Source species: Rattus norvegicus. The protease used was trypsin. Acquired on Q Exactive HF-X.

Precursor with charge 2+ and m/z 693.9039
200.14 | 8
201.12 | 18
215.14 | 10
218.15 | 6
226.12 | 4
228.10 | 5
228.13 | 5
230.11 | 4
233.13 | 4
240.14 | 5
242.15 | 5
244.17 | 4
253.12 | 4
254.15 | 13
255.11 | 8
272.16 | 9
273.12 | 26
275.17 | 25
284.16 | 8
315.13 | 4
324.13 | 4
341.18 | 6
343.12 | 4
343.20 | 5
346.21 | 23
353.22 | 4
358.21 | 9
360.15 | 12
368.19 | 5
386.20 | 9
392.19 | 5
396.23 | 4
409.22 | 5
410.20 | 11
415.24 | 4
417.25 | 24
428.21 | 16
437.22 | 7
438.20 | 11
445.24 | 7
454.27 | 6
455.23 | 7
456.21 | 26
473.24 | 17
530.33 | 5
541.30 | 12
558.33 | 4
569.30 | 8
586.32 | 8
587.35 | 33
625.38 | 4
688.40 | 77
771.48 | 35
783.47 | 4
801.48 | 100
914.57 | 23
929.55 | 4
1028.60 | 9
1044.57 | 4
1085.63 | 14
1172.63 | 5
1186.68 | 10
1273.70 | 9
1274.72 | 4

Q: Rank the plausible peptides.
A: ISTGNIITGLAAGAK [very strong, 99%]

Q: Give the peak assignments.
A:
200.14,y(2)-H2O
201.12,b(2)
215.14,IT internal
218.15,y(2)
242.15,GLA internal
254.15,ITG-H2O internal
255.11,TGN-H2O internal
272.16,ITG internal
273.12,TGN internal
275.17,y(3)
284.16,b(3)-H2O
341.18,b(4)-H2O
343.20,TGLA internal
346.21,y(4)
360.15,STGN internal
417.25,y(5)
445.24,a(5)
455.23,b(5)-H2O
456.21,b(5)-NH3
473.24,b(5)
530.33,y(6)
569.30,b(6)-NH3
586.32,b(6)
587.35,y(7)
688.40,y(8)
783.47,y(9)-H2O
801.48,y(9)
914.57,y(10)
1028.60,y(11)
1085.63,y(12)
1186.68,y(13)
1273.70,y(14)